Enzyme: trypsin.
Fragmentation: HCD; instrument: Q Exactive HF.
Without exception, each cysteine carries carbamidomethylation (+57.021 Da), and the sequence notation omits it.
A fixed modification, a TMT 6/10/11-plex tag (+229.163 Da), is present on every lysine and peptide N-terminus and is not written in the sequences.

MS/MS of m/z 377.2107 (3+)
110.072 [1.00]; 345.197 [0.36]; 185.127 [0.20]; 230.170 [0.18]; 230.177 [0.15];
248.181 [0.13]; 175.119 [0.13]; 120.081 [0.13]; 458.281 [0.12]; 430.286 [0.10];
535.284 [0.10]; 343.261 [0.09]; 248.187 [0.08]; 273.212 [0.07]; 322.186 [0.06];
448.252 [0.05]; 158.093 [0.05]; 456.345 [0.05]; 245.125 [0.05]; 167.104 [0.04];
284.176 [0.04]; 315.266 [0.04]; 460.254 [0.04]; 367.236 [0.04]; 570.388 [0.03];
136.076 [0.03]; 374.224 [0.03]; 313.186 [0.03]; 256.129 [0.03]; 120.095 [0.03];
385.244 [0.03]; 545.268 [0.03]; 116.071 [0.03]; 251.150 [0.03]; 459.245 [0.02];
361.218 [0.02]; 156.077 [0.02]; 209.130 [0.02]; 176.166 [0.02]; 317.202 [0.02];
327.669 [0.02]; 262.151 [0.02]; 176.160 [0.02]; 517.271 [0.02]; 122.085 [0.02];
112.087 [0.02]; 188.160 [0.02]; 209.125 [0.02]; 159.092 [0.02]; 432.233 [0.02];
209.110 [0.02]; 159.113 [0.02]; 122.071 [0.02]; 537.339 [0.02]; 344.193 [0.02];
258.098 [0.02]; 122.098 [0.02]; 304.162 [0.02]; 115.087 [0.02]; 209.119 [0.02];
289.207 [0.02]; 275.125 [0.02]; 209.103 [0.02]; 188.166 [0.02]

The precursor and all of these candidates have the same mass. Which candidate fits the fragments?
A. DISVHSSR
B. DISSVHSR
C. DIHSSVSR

C fits best. The b and y ions that match come to 4 for A, 4 for B and 7 for C.

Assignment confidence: 99%
Identified fragments:
175.119 y1 +R
262.151 y2 +S
361.218 y3 +V
448.252 y4 +S
535.284 y5 +S
345.197 b1 +D
458.281 b2 +I
158.093 y1-NH3
245.125 y2-NH3
344.193 y3-NH3
517.271 y5-H2O
327.669 y6-H2O++
317.202 a1
430.286 a2
251.150 int IH
110.072 imm(H)
112.087 imm(R-NH3)
230.170 tag ion